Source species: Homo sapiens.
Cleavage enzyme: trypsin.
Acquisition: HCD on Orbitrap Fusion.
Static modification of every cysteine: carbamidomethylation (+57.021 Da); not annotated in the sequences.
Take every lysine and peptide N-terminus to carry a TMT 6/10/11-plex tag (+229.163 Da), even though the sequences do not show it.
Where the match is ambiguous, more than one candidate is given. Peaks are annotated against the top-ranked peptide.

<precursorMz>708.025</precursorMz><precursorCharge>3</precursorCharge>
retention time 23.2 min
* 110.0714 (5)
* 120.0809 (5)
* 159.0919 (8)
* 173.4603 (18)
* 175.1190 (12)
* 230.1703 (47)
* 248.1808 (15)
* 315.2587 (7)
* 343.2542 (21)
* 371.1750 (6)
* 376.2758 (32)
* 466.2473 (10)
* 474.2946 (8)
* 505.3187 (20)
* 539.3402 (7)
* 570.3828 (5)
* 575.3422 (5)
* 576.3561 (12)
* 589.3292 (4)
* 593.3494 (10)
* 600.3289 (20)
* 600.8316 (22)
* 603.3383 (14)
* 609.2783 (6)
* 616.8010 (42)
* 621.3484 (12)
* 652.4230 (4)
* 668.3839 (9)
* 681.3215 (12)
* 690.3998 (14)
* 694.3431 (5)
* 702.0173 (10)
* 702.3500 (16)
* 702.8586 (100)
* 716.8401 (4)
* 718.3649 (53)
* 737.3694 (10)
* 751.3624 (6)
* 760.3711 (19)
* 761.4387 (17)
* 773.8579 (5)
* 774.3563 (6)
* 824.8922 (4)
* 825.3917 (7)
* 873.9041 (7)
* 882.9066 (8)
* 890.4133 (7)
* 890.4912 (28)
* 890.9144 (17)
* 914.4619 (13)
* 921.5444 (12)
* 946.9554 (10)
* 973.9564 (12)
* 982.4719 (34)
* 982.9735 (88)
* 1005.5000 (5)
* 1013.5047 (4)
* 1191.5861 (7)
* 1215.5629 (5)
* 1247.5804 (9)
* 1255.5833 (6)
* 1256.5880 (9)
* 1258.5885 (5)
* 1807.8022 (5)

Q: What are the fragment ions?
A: y1 +K (376.2758) | y2 +E (505.3187) | y3 +A (576.3561) | y4 +N (690.3998) | y5 +A (761.4387) | y7 +DE (1005.5000) | y8 +W (1191.5861) | y10²⁺ +GR (702.8586) | y11²⁺ +N[+0.9840] (760.3711) | y12²⁺ +E (824.8922) | y13²⁺ +M (890.4133) | b1 +L (343.2542) | b2 +M (474.2946) | b3 +E (603.3383) | b4 +N[+0.9840] (718.3649) | b6²⁺ +GR (466.2473) | b8²⁺ +WD (616.8010) | b9²⁺ +E (681.3215) | b10²⁺ +A (716.8401) | b11²⁺ +N (773.8579) | b13²⁺ +AE (873.9041) | y10-NH3²⁺ (694.3431) | y11-H2O²⁺ (751.3624) | b6-NH3 (914.4619) | b8-NH3 (1215.5629) | a1 (315.2587) | a3 (575.3422) | parent-H2O³⁺ (702.0173) | parent-NH3³⁺ (702.3500) | imm(W) (159.0919) | whole tag (230.1703) | b11²⁺+i (774.3563) | y12²⁺+i (825.3917)

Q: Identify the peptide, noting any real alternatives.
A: LMEN[+0.9840]GRWDEANAEK
Reliability: 99%
Close rivals: none

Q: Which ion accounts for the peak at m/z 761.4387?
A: Assignment for m/z 761.4387: y5, i.e. the last 5 residues (ANAEK), charge 1+.

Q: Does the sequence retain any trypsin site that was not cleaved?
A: 1, after R6.

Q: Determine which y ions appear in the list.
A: y1, y2, y3, y4, y5, y7, y8, y10, y11, y12 and y13.

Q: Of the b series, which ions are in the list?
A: b1, b2, b3, b4, b6, b8, b9, b10, b11 and b13.